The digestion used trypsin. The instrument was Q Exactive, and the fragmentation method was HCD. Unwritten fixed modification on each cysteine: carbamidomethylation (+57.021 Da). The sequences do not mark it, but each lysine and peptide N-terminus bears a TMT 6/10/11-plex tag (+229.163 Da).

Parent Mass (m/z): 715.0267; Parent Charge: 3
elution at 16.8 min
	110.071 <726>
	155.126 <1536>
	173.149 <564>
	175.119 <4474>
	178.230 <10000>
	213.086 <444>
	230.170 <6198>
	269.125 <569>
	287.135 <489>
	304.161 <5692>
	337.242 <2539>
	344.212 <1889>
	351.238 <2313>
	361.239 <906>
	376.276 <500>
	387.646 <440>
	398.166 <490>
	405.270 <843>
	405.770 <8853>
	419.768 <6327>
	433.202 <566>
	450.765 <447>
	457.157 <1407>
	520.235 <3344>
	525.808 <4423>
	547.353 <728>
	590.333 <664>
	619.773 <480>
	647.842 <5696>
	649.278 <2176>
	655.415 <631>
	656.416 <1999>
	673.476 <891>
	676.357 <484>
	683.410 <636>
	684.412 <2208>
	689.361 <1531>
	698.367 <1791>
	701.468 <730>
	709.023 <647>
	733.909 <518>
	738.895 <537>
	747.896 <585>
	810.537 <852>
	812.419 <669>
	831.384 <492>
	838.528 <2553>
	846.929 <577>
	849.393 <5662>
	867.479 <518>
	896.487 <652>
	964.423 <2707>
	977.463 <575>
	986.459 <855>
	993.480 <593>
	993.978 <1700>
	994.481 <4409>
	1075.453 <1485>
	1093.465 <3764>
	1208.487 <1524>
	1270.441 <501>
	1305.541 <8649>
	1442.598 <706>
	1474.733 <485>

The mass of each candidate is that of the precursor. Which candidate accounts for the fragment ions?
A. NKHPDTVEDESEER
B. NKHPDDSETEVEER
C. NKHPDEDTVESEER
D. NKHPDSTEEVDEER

C, peptide NKHPDEDTVESEER.

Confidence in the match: 99%
Peak labels:
ion	m/z
y11	1305.541
b3++	419.768
intact tag	230.170
b7++	647.842
y2	304.161
y7	849.393
y1	175.119
b5++	525.808
y9	1093.465
y4	520.235
y8	964.423
b3	838.528
b2++	351.238
y5	649.278
b1	344.212
b8++	698.367
b8-H2O++	689.361
y10	1208.487
y9-H2O	1075.453
internal PDED	457.157
a2	673.476
a3	810.537
b2	701.468
immonium H	110.071
y12	1442.598
b10++	812.419
b6++	590.333
parent-H2O+++	709.023
b9++	747.896
b11-H2O++	846.929
y3	433.202
b9-H2O++	738.895
y7-H2O	831.384
y2-NH3	287.135
internal PD	213.086